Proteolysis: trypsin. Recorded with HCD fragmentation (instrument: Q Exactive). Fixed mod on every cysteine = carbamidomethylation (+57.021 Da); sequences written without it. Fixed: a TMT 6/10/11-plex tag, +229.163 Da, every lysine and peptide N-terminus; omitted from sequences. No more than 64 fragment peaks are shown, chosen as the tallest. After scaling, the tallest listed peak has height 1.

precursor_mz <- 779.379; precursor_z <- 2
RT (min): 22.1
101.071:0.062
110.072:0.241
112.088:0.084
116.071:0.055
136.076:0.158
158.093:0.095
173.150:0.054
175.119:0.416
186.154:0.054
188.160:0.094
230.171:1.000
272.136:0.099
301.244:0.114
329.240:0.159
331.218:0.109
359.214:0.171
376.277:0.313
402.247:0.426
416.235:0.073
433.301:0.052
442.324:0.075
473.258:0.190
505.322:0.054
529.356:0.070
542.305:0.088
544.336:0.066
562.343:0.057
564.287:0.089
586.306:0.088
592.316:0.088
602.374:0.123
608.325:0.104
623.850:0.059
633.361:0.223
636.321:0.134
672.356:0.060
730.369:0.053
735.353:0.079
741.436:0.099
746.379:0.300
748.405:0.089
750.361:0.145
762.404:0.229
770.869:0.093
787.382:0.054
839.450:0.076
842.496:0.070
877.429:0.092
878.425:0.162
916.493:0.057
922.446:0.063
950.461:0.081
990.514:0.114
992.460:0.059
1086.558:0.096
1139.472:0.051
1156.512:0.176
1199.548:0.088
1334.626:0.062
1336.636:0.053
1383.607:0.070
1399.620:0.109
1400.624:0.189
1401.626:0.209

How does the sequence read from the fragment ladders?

The precursor has m/z 779.379 and charge 2+, which gives a neutral mass of 1556.743 Da.

y series, C-terminal residue first, counted from water plus a proton (19.018):
y1 175.119: +156.101 = R
y3 402.247: +227.128 = a gap that could be A + R, or L/I + N, or Q + V
y(n) 922.446: +520.199 = a stretch of undetermined residues
y(n) 1199.548: +277.102 = a gap that could be N + Y
Last y ion to whole peptide (MH+): 358.20 = E with the terminal +229.16

Stepping through the b ions from the N-terminus, beginning from a proton (1.007):
b1 359.214: +358.207 = E with the terminal +229.16
b2 473.258: +114.044 = N
b3 636.321: +163.063 = Y
b4 750.361: +114.040 = N
b5 878.425: +128.064 = Q
b7 1156.512: +278.087 = a gap that could be D + Y, or M + M(+15.99)
From the end of the b ladder to the whole peptide (MH+, less water): 383.23 = a stretch of undetermined residues

That gives ENYNQ{278.087}{227.128}R; these steps do not settle the rest.

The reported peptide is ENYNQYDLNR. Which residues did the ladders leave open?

- YD: calculated 278.090, observed 278.087
- LN: calculated 227.127, observed 227.128
Whole peptide: calculated 1556.742 Da, measured 1556.743.

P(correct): 99%
Fragment ions:
- 175.12: y1
- 402.25: y3
- 922.45: y7
- 1199.55: y9
- 359.21: b1
- 473.26: b2
- 636.32: b3
- 750.36: b4
- 878.43: b5
- 1156.51: b7
- 158.09: y1-NH3
- 272.14: y2-NH3
- 331.22: a1
- 608.33: a3
- 770.87: prec-NH3++
- 101.07: immonium Q
- 112.09: immonium R-NH3
- 136.08: immonium Y
- 230.17: cleaved tag